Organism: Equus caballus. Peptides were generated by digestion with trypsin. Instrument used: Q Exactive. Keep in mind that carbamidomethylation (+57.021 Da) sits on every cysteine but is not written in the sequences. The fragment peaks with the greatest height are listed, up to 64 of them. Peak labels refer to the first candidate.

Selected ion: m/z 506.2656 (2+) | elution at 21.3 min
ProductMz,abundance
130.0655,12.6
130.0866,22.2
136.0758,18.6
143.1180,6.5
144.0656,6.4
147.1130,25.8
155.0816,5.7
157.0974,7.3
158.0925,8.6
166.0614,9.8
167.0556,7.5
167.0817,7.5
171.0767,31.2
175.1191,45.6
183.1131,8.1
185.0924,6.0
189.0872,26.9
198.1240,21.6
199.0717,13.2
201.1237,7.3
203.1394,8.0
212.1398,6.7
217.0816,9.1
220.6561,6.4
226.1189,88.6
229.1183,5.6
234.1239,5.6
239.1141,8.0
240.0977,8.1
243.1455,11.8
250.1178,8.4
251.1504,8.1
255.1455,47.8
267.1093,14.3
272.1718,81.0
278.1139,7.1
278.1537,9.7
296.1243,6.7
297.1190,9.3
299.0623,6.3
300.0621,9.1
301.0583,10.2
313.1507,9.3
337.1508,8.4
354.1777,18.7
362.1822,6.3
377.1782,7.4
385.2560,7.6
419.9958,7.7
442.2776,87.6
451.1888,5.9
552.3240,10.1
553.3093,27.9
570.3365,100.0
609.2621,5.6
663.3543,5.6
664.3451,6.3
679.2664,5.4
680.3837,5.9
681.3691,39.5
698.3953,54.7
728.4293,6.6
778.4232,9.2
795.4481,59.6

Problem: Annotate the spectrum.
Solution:
- int(SP-CO), 157.10
- y1-NH3, 158.09
- int(SP-H2O), 167.08
- y1, 175.12
- int(SP), 185.09
- a2, 189.09
- int(PQ-CO), 198.12
- b2-H2O, 199.07
- b2, 217.08
- int(PQ), 226.12
- y2-NH3, 255.15
- y2, 272.17
- b3-H2O, 296.12
- int(SPQ), 313.15
- int(PQQ), 354.18
- y3, 385.26
- y4, 442.28
- y5-NH3, 553.31
- y5, 570.34
- b6-H2O, 609.26
- y6-NH3, 681.37
- y6, 698.40
- y7-NH3, 778.42
- y7, 795.45

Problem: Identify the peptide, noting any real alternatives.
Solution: ESPQQGLPR
Assignment confidence: 99%

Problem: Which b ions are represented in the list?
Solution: b2.

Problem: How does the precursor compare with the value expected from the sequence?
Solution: The m/z should be 506.2645 in theory, so the error is +2.1 ppm.

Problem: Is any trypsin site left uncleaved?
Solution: The peptide contains none.